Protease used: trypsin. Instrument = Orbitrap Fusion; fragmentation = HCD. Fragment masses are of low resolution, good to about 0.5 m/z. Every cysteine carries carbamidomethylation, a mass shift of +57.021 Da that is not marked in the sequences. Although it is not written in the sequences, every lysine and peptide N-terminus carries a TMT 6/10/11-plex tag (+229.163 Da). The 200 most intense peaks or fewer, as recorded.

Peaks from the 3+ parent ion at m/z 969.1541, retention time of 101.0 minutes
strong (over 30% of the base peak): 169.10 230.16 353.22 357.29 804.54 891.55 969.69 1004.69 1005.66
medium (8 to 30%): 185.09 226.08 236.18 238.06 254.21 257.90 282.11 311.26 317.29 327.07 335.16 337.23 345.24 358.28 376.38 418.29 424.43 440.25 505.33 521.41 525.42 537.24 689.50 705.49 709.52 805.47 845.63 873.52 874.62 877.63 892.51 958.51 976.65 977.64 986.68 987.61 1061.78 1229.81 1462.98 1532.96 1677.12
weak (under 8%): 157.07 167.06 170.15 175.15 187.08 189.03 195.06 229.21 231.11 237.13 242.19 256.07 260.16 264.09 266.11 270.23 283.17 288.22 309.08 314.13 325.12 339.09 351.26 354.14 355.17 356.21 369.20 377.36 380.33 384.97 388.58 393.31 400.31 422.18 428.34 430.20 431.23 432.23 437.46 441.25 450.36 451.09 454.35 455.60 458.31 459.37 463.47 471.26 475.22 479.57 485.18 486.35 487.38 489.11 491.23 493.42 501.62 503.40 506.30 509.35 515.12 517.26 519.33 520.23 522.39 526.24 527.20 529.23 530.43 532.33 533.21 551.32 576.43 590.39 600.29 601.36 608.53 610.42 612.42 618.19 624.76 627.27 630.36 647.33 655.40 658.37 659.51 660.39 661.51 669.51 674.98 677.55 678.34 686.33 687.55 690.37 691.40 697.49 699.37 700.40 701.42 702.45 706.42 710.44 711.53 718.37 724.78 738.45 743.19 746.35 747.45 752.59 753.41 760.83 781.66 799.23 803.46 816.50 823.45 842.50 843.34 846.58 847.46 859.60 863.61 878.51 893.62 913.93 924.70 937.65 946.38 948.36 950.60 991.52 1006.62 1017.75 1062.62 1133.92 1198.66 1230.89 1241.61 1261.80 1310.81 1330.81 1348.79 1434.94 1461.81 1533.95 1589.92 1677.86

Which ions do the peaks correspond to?
357.29 y4 | 428.34 y5 +A | 525.42 y6 +P | 612.42 y7 +S | 709.52 y8 +P | 877.63 y10 +PA | 1061.78 y12 +PS | 1229.81 y14 +PA | 317.29 b1 +S | 418.29 b2 +T | 505.33 b3 +S | 689.50 b5 +PS | 804.54 b6 +D | 891.55 b7 +S | 1004.69 b8 +L | 1261.80 b10 +PC | 1348.79 b11 +S | 1461.81 b12 +L | 1532.96 b13 +A | 1589.92 b14 +G | 859.60 y10-H2O | 400.31 b2-H2O | 487.38 b3-H2O | 873.52 b7-H2O | 986.68 b8-H2O | 976.65 a8 | 358.28 y4 13C | 506.30 b3 13C | 526.24 y6 13C | 690.37 b5 13C | 710.44 y8 13C | 805.47 b6 13C | 874.62 b7-H2O 13C | 892.51 b7 13C | 987.61 b8-H2O 13C | 1005.66 b8 13C | 1062.62 y12 13C | 1230.89 y14 13C | 1533.95 b13 13C

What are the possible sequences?
* STSPSDSLPCSLAGSPAPSPAPSPAPAGL	high

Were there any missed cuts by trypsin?
Zero.